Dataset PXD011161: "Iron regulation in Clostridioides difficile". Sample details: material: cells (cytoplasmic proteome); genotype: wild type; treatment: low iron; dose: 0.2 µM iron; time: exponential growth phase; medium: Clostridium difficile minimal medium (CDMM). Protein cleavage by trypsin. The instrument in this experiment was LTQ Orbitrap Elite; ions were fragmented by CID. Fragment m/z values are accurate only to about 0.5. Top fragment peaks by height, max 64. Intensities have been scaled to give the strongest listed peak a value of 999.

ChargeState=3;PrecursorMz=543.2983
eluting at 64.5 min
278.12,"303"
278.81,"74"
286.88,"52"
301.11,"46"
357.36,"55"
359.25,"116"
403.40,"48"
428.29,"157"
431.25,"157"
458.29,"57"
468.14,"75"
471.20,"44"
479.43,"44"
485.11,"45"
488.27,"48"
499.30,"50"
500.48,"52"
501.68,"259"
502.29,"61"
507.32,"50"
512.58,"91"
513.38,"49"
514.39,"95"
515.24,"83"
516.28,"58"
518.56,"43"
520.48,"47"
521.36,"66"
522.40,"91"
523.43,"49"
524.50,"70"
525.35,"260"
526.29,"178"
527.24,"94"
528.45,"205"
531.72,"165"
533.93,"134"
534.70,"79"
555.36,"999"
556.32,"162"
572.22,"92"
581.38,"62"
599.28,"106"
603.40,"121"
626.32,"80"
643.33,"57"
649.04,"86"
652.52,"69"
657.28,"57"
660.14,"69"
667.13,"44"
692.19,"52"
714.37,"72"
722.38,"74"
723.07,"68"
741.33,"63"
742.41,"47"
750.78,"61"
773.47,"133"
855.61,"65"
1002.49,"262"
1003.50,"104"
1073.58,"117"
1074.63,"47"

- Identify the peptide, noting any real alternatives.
  IAFVGDGINDAPVLAR
Certainty: very strong, 99%

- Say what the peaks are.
  278.12 y5(2+), 359.25 y3, 428.29 y8(2+), 431.25 b4, 458.29 y4, 488.27 b5, 501.68 b10(2+), 528.45 b11-H2O(2+), 555.36 y5, 556.32 y5+i, 599.28 y12(2+), 603.40 b6, 649.04 y13(2+), 722.38 y14(2+), 741.33 y7, 773.47 b8, 855.61 y8, 1002.49 b10, 1003.50 b10+i, 1073.58 b11, 1074.63 b11+i

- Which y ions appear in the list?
  y3, y4, y5, y7, y8, y12, y13 and y14.